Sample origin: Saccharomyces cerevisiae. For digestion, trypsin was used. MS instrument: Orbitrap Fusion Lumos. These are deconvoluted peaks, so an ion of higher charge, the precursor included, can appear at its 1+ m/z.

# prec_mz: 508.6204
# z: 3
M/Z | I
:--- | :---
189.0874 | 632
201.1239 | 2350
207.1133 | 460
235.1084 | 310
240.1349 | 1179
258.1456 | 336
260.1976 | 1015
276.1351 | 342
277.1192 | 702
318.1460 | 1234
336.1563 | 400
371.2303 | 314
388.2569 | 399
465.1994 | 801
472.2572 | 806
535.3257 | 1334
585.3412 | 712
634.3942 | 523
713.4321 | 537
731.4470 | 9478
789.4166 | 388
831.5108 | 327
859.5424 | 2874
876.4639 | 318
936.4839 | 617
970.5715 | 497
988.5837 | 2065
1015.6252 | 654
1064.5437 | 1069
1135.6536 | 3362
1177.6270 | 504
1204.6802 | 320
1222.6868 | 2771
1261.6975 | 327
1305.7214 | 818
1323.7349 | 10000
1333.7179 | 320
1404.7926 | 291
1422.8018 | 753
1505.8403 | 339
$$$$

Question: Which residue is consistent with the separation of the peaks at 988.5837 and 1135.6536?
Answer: Difference 147.0699, in line with phenylalanine (F) (residue mass 147.0684).

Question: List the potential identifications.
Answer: TVTSFEKPVFQLK
Conf.: confident, 99%

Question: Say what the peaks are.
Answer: {"189.0874": "int. TS", "201.1239": "b2", "207.1133": "int. SF-28", "235.1084": "int. SF", "240.1349": "int. EK-18", "258.1456": "int. EK", "260.1976": "y2", "276.1351": "int. FQ", "277.1192": "int. FE", "318.1460": "int. TSF-18", "336.1563": "int. TSF", "371.2303": "y3-17", "388.2569": "y3", "465.1994": "int. TSFE", "472.2572": "int. PVFQ", "535.3257": "y4", "585.3412": "int. PVFQL", "634.3942": "y5", "731.4470": "y6", "859.5424": "y7", "970.5715": "y8-18", "988.5837": "y8", "1135.6536": "y9", "1204.6802": "y10-18", "1222.6868": "y10", "1305.7214": "y11-18", "1323.7349": "y11", "1404.7926": "y12-18", "1422.8018": "y12"}

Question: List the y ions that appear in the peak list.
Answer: y2, y3, y4, y5, y6, y7, y8, y9, y10, y11 and y12.

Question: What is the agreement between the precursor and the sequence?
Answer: Calc. m/z 508.6205, error -0.1 ppm.

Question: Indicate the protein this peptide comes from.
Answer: Nucleoporin NUP159 (NUP159, P40477), residues 120 to 132.

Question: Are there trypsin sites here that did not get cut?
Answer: The peptide contains none.